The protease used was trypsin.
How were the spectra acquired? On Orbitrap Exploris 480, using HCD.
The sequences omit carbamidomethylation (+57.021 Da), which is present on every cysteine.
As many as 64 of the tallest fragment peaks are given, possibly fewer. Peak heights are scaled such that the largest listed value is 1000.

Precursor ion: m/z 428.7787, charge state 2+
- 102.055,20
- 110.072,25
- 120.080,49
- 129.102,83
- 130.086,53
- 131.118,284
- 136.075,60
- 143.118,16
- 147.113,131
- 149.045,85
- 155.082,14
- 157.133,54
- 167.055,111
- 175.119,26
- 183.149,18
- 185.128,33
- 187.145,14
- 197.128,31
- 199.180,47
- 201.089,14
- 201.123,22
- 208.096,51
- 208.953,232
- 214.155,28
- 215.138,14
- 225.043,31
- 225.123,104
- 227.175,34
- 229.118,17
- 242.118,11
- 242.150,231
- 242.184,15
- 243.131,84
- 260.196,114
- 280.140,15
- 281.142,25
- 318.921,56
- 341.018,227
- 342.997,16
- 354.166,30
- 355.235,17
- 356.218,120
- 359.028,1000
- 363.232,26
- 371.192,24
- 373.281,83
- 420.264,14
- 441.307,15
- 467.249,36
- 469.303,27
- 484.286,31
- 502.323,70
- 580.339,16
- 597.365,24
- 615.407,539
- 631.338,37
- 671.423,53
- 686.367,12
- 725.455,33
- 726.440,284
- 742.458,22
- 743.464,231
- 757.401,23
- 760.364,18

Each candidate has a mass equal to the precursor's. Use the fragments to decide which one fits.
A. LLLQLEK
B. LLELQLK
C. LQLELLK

C = LQLELLK. Matched b and y ions per candidate: 3 for A, 7 for B and 9 for C.

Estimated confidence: almost certain, 99%
Fragment assignments: y(1) (147.113), y(2) (260.196), y(3) (373.281), y(4) (502.323), y(5) (615.407), y(6) (743.464), b(2) (242.150), b(3) (355.235), b(5) (597.365), y(1)-H2O (129.102), y(1)-NH3 (130.086), y(2)-H2O (242.184), y(6)-H2O (725.455), y(6)-NH3 (726.440), y(6)-H2O^2 (363.232), b(2)-NH3 (225.123), b(4)-NH3 (467.249), b(5)-NH3 (580.339), a(2) (214.155), precursor-NH3^2 (420.264), int LEL (356.218), int QLE (371.192), int LELL (469.303), Imm-E (102.055)